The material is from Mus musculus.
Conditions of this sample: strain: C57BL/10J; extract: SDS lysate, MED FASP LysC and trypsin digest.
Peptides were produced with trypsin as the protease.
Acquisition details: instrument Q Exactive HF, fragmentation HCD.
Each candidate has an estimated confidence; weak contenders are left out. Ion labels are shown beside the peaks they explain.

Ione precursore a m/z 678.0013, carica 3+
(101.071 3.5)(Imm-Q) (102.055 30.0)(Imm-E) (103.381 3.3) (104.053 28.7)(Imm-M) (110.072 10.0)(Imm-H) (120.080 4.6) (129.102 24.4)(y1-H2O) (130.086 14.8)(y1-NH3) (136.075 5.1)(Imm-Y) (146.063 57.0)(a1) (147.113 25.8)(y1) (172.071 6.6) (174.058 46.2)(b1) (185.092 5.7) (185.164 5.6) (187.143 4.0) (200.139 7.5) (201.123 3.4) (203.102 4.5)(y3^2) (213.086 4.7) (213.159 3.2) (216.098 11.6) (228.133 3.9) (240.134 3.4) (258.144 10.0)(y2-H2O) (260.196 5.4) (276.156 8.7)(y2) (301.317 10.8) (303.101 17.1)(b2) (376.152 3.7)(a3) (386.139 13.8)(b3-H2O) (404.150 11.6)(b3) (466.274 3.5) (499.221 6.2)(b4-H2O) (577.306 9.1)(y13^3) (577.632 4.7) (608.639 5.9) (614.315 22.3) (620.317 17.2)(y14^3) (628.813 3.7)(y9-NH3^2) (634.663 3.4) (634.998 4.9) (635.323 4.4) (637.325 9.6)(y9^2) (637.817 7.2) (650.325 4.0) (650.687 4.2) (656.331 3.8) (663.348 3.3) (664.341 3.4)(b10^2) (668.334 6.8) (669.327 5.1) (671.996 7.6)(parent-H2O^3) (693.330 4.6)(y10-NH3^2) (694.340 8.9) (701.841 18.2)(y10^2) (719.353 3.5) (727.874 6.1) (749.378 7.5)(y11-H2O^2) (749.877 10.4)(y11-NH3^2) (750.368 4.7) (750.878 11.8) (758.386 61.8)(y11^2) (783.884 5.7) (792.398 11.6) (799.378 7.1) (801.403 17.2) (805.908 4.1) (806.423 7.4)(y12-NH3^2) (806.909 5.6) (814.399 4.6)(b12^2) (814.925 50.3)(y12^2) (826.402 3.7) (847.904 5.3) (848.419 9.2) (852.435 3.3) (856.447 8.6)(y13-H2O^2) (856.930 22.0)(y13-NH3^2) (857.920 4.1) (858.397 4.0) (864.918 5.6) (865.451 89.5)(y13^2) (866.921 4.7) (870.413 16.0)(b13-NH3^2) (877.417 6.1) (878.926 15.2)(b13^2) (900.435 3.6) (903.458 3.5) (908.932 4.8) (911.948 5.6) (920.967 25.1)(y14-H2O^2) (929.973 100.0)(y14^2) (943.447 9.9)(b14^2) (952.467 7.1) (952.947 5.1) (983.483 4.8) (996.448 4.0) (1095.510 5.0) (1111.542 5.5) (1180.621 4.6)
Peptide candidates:
* (ac)-METILEQQRRYHEEK 99%
Modified residues: acetylation on the N-terminus | Molecular formula: C86H138N26O29S | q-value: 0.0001 | Protein: Splicing factor 3A subunit 3 (Sf3a3, Q9D554) | Residues: 1-15 | Taxon: Mus musculus | Observed mass: 2030.982 Da | Order not shown by the fragments: Q7-R10, Y11-H12